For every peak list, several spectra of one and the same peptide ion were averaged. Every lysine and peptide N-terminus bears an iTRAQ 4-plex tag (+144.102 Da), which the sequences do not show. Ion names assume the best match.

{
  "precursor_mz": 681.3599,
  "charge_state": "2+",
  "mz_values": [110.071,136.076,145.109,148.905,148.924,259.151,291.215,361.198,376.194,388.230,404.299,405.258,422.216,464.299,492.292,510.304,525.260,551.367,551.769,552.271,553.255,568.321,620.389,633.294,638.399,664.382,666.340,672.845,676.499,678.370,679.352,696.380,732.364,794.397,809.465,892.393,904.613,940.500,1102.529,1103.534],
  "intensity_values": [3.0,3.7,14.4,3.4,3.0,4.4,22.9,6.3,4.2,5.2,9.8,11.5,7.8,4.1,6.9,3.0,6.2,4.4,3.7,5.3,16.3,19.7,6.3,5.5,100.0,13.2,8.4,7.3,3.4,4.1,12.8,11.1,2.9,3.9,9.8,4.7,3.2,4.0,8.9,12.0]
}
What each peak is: 291.215 is y1, 405.258 is y2, 568.321 is y3, 696.380 is y4, 809.465 is y5, 940.500 is y6, 259.151 is b1, 422.216 is b2, 553.255 is b3, 666.340 is b4, 794.397 is b5, 388.230 is y2-NH3, 678.370 is y4-H2O, 679.352 is y4-NH3, 525.260 is a3, 672.845 is p-NH3²⁺, 136.076 is imm(Y), 145.109 is intact tag
Sequence: NYMIQYNK (confidence 99%)
Molecular formula: C56[13C]6H96N14[15N]2O16S
Backbone bonds with an ion: 7 of 7
Source protein: Protein PFC0760c (PFC0760c, O77384)
Residues: 1986-1993
Organism: Plasmodium falciparum

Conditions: The sample is from Plasmodium falciparum. These are HCD spectra.